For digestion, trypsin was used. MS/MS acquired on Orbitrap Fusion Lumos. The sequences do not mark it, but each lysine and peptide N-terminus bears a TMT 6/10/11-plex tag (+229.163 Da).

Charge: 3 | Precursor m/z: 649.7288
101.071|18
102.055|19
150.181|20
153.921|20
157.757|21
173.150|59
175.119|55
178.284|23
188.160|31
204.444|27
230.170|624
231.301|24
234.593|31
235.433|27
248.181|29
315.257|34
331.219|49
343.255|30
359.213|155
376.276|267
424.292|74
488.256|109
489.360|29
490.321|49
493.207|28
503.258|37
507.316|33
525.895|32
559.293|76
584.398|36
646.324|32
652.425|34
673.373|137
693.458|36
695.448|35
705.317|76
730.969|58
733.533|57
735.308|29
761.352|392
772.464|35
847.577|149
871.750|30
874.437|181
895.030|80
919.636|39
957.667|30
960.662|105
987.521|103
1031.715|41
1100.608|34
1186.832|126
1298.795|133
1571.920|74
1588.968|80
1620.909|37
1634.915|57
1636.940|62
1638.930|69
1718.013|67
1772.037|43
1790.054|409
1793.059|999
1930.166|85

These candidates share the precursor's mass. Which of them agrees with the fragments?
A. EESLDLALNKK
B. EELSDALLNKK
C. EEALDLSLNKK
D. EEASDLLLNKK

Best fit: D
b and y ions with a match: 12 for A, 12 for B, 12 for C and 16 for D.

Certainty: confident
Matched peaks:
  376.276 y1
  733.533 y2
  847.577 y3
  424.292 y3^2
  960.662 y4
  1186.832 y6
  1588.968 y10
  359.213 b1
  488.256 b2
  559.293 b3
  646.324 b4
  761.352 b5
  874.437 b6
  987.521 b7
  1100.608 b8
  1571.920 b10
  331.219 a1
  102.055 immonium E
  230.170 intact tag